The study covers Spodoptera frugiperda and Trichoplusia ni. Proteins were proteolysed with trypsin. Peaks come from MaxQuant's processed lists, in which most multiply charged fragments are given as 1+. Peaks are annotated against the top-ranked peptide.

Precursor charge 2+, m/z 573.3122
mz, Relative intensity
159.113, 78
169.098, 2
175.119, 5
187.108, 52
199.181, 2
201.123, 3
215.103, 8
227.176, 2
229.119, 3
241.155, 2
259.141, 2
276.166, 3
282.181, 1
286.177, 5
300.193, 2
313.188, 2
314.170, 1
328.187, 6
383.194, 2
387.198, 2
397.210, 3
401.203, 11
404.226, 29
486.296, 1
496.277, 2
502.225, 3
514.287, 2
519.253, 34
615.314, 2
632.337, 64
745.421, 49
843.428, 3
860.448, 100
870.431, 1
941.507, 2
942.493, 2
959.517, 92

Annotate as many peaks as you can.
y1 175.119, y2 276.166, y3 404.226, y4 519.253, y5 632.337, y6 745.421, y7 860.448, y8 959.517, b2 187.108, b3 286.177, b4 401.203, b5 514.287, y2-NH3 259.141, y3-NH3 387.198, y4-NH3 502.225, y5-NH3 615.314, y7-NH3 843.428, y8-H2O 941.507, y8-NH3 942.493, b2-H2O 169.098, b4-H2O 383.194, b5-H2O 496.277, a2 159.113, a5 486.296, int. II-CO 199.181, int. DI-CO 201.123, int. VD 215.103, int. II 227.176, int. DI 229.119, int. VVD 314.170, int. VDI 328.187

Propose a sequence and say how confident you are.
SVVDIIDQTR - 99%

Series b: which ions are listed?
b2, b3, b4 and b5.

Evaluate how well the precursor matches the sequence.
The theoretical value, m/z 573.3117, yields a relative error of +0.9 ppm.

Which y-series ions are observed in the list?
y1, y2, y3, y4, y5, y6, y7 and y8.